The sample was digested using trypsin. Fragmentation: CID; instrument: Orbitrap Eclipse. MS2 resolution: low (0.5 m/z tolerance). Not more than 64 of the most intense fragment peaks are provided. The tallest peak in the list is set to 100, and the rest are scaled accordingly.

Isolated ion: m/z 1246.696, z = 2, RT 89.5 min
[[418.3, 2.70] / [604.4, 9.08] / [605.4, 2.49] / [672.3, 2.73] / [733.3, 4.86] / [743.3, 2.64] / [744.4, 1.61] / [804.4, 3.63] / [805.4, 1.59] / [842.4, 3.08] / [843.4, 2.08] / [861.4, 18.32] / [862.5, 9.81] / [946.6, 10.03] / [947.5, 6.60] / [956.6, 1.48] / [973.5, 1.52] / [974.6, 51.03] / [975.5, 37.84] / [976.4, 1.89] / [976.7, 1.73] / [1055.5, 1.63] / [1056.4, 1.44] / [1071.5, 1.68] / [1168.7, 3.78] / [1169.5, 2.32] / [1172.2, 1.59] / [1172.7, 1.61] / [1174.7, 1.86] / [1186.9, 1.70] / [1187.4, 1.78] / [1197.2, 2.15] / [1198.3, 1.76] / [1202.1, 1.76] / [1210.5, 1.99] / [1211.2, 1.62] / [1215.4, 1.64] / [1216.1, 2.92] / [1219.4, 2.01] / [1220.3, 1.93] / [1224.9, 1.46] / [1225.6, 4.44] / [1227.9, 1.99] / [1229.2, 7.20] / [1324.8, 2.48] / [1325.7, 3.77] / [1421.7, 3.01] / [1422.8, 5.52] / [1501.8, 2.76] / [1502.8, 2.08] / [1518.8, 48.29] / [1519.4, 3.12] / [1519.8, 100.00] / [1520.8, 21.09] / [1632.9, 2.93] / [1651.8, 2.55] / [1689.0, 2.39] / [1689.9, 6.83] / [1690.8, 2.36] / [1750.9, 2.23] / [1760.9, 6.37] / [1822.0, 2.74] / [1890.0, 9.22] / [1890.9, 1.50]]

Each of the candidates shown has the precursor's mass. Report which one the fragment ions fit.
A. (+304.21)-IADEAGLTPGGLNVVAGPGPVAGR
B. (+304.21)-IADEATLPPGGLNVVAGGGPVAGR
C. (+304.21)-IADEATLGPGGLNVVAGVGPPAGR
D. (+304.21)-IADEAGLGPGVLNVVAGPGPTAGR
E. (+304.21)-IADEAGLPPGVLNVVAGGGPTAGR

Option E.

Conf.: firm
Peaks accounted for: b1 at 418.3; b3 at 604.4; b3 isotope at 605.4; y8 at 672.3; b4 at 733.3; y9 at 743.3; y9 isotope at 744.4; b5 at 804.4; b5 isotope at 805.4; y10 at 842.4; b6 at 861.4; b6 isotope at 862.5; a7 at 946.6; b7-H2O at 956.6; b7 at 974.6; b7 isotope at 975.5; b10 at 1225.6; y16 at 1421.7; y17-NH3 at 1501.8; y17-NH3 isotope at 1502.8; y17 at 1518.8; b14-H2O at 1632.9; y19 at 1689.0